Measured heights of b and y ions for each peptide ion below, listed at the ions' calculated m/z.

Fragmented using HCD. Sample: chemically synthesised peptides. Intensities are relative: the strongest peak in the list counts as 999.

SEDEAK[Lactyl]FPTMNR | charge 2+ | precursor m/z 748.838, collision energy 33
<pre>
> 175.119 265 = y1
> 217.082 244 = b2
> 289.162 62 = y2
> 332.109 184 = b3
> 383.189 81 = y6²⁺
> 420.202 34 = y3
> 461.151 96 = b4
> 521.250 61 = y4
> 618.303 999 = y5
> 732.305 80 = b6
> 765.371 769 = y6
> 965.487 387 = y7
> 1036.524 302 = y8
> 1165.567 74 = y9
> 1280.594 167 = y10
</pre>

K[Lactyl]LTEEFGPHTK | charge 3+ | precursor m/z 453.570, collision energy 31
<pre>
> 147.113 314 = y1
> 241.640 204 = y4²⁺
> 248.160 354 = y2
> 270.150 203 = y5²⁺
> 314.207 432 = b2
> 343.685 325 = y6²⁺
> 385.219 262 = y3
> 410.708 7 = b6²⁺
> 415.255 252 = b3
> 472.727 30 = y8²⁺
> 482.272 428 = y4
> 523.251 326 = y9²⁺
> 539.294 999 = y5
> 544.298 274 = b4
> 556.275 6 = b9²⁺
> 579.793 101 = y10²⁺
> 673.340 320 = b5
> 686.362 674 = y6
> 815.405 297 = y7
> 877.430 23 = b7
> 944.447 206 = y8
> 1045.495 35 = y9
</pre>

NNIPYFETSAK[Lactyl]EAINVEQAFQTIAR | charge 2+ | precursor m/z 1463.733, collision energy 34
<pre>
> 175.119 200 = y1
> 229.093 999 = b2
> 246.156 159 = y2
> 342.177 324 = b3
> 359.240 80 = y3
> 439.230 26 = b4
> 460.288 160 = y4
> 588.346 122 = y5
> 735.415 215 = y6
> 749.362 21 = b6
> 806.452 222 = y7
> 878.404 28 = b7
> 934.510 276 = y8
> 979.452 40 = b8
> 1063.553 450 = y9
> 1162.621 177 = y10
> 1276.664 690 = y11
> 1389.749 292 = y12
> 1460.786 438 = y13
> 1589.828 377 = y14
> 1789.944 193 = y15
> 1860.981 121 = y16
> 1948.013 111 = y17
</pre>

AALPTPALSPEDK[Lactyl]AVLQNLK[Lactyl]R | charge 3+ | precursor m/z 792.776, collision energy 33
<pre>
> 143.081 48 = b2
> 175.119 999 = y1
> 256.166 374 = b3
> 375.235 75 = y2
> 488.319 125 = y3
> 602.362 356 = y4
> 730.421 531 = y5
> 843.505 611 = y6
> 942.573 346 = y7
> 1013.610 272 = y8
> 1213.726 91 = y9
> 1554.849 145 = y12
> 1641.881 74 = y13
</pre>

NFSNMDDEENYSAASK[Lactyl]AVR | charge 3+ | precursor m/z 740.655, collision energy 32
<pre>
> 175.119 812 = y1
> 262.119 328 = b2
> 274.187 409 = y2
> 316.690 177 = y5²⁺
> 345.224 434 = y3
> 349.151 100 = b3
> 352.208 29 = y6²⁺
> 431.243 34 = y8²⁺
> 463.194 8 = b4
> 512.775 150 = y9²⁺
> 545.341 247 = y4
> 594.234 170 = b5
> 632.373 455 = y5
> 703.410 704 = y6
> 709.261 121 = b6
> 774.447 686 = y7
> 813.866 107 = y14²⁺
> 824.288 38 = b7
> 861.479 999 = y8
> 1024.542 56 = y9
> 1082.373 133 = b9
> 1138.585 109 = y10
> 1196.416 98 = b10
> 1267.628 111 = y11
> 1359.479 81 = b11
</pre>

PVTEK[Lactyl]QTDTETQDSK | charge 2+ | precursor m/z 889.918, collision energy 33
<pre>
> 147.113 465 = y1
> 197.128 964 = b2
> 234.145 791 = y2
> 298.176 622 = b3
> 427.219 719 = b4
> 477.230 394 = y4
> 578.278 429 = y5
> 707.321 527 = y6
> 808.368 584 = y7
> 923.395 477 = y8
> 1024.443 999 = y9
> 1152.501 657 = y10
> 1352.618 664 = y11
> 1582.708 681 = y13
</pre>